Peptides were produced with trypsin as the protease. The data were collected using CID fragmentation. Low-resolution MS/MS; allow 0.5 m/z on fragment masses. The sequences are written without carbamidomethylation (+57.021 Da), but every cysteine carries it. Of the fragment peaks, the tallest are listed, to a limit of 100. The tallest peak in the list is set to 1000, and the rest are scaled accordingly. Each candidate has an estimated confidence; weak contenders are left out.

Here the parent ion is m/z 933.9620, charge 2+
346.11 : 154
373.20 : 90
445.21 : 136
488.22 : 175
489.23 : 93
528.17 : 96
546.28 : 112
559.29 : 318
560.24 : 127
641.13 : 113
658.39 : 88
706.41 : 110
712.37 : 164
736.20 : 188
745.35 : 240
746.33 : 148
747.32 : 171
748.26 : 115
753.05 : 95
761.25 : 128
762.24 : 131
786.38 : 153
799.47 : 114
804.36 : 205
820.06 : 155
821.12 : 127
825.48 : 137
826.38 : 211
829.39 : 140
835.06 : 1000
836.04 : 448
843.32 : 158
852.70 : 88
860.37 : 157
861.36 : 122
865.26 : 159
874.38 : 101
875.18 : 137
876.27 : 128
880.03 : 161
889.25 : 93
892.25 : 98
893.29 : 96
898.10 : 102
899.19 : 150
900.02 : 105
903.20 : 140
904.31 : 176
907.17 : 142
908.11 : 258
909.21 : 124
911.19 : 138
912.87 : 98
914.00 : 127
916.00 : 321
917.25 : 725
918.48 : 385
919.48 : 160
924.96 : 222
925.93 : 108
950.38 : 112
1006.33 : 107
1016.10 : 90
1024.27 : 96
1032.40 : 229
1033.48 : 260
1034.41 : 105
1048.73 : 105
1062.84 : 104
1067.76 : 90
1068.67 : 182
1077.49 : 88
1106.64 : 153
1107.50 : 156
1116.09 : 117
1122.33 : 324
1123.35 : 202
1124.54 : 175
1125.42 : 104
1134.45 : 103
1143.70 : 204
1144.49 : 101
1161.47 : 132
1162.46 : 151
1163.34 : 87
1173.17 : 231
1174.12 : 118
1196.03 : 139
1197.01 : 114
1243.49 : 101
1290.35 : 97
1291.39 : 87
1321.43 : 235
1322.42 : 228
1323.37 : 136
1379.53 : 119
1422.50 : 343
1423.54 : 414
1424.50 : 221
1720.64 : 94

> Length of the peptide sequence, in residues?
17 amino acid residues.

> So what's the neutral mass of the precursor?
1865.909 Da, found by subtracting 1.00728 from the m/z and multiplying the difference by 2.

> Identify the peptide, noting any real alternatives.
VVFVTCEDGDSVADLLK
Est. probability: 99%
Competing matches: none found

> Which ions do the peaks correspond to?
y_3+ 373.20; y_4+ 488.22; y_5+ 559.29; y_6+ 658.39; y_7+ 745.35; y_8+ 860.37; y_9+ 917.25; y_10+ 1032.40; y_11+ 1161.47; y_12+ 1321.43; y_13+ 1422.50; y_14++ 761.25; y_15++ 835.06; b_3+ 346.11; b_4+ 445.21; b_5+ 546.28; b_8+ 950.38; b_10+ 1122.33; b_13+ 1379.53; b_16+ 1720.64; y_8-NH3+ 843.32; b_5-H2O+ 528.17; b_12-H2O+ 1290.35; parent-H2O++ 924.96; y_5+ 13C 560.24; y_7+ 13C 746.33; b_10+ 13C 1123.35; b_12-H2O+ 13C 1291.39; y_12+ 13C 1322.42

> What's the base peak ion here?
m/z 835.06: y_15++, the last 15 residues (FVTCEDGDSVADLLK), charge 2+.

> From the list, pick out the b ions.
b3, b4, b5, b8, b10, b13 and b16.

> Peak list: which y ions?
y3, y4, y5, y6, y7, y8, y9, y10, y11, y12, y13, y14 and y15.

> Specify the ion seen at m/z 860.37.
The identity of the m/z 860.37 peak is y_8+: the last 8 residues (DSVADLLK), charge 1+.